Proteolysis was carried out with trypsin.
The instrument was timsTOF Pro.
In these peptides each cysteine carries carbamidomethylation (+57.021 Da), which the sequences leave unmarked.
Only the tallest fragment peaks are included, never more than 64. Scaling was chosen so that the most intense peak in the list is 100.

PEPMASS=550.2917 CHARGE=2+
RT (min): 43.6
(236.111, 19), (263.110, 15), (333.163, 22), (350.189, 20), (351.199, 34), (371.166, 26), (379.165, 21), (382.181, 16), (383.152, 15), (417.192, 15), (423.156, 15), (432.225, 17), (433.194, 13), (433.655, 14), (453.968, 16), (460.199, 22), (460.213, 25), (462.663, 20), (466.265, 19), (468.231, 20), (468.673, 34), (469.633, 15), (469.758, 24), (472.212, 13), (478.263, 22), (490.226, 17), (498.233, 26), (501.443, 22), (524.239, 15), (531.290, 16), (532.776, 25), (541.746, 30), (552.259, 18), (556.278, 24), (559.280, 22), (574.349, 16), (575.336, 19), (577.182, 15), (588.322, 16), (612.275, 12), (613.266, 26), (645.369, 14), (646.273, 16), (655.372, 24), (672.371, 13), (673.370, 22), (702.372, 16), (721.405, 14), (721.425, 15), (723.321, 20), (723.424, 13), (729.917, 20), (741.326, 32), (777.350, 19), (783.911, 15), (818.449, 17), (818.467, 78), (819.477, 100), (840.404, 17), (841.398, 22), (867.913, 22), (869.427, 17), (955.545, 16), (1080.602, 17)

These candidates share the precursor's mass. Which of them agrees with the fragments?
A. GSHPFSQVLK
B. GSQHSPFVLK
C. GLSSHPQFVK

A
Matched b and y ions per candidate: 10 for A, 5 for B and 0 for C.

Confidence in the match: confident
Annotation: 574.349 -> y5, 721.425 -> y6, 818.467 -> y7, 955.545 -> y8, 478.263 -> y8++, 379.165 -> b4, 613.266 -> b6, 741.326 -> b7, 371.166 -> b7++, 840.404 -> b8, 469.758 -> y8-NH3++, 723.321 -> b7-H2O, 468.231 -> b9-H2O++, 382.181 -> HPF internal, 460.213 -> PFSQ internal, 559.280 -> PFSQV internal